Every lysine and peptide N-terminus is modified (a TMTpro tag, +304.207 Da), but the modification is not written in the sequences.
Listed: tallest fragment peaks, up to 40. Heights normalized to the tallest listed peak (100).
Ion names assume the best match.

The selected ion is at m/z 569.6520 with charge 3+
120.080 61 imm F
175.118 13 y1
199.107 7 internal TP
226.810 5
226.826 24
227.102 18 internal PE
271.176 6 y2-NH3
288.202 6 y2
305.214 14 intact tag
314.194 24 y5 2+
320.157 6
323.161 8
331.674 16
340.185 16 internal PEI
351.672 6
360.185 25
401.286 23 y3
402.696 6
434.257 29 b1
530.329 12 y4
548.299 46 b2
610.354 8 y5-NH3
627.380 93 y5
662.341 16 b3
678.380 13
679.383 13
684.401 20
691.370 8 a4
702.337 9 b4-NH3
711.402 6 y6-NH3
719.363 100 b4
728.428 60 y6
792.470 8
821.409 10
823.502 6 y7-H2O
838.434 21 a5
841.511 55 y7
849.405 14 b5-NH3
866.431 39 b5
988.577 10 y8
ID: ENNGFITPEIIR, probability 99%
Calculated monoisotopic mass: 1705.9324 Da | Precursor error: +1.1 ppm | Matched intensity: 82% | Bonds covered: 11 of 11 | Protein: NADH dehydrogenase I chain E (nuoE, Q6MIR6) | Organism: Bdellovibrio bacteriovorus | Observed mass: 1705.934 Da | Order taken from the database: none

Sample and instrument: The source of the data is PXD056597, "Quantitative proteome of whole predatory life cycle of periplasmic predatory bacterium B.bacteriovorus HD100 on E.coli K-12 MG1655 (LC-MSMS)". Species sampled: Bdellovibrio bacteriovorus HD100. Recorded for this sample: strain: HD100 and K-12 MG1655; material: cell pellet; genotype: wild type; medium: Ca/HEPES buffer. Proteolysis was carried out with trypsin. Tandem mass spectra were obtained on Orbitrap Fusion Lumos.